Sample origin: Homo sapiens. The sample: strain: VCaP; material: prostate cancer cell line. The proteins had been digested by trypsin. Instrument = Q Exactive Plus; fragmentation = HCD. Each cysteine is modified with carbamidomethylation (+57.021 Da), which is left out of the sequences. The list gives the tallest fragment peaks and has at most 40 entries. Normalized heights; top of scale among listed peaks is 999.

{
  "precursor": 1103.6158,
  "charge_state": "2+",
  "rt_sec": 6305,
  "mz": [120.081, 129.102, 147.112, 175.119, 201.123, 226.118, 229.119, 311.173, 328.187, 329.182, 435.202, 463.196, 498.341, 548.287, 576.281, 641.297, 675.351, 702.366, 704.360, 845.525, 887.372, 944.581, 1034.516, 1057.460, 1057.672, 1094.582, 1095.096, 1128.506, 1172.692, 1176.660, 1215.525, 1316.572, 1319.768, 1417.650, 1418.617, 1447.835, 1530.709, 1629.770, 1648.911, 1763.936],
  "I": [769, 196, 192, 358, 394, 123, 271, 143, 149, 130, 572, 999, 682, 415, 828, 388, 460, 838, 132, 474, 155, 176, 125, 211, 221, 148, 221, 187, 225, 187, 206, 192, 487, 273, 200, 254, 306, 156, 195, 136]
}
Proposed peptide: DIVTESNKFDLVSFIPLLR (confident)
Monoisotopic mass: 2205.2045 Da | Error: +5.7 ppm | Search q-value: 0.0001 | Protein: Protein VAC14 homolog (VAC14, Q08AM6) | Position in protein: 163-181 | Organism: Homo sapiens | Measured neutral mass: 2205.217 Da
What each peak is: imm(F) (120.081), y4 (498.341), y11 (1319.768), y7 (845.525), a2 (201.123), y1 (175.119), b2 (229.119), y10 (1172.692), y9 (1057.672), p-NH3 2+ (1095.096), y8 (944.581), b3 (328.187), b9 (1034.516)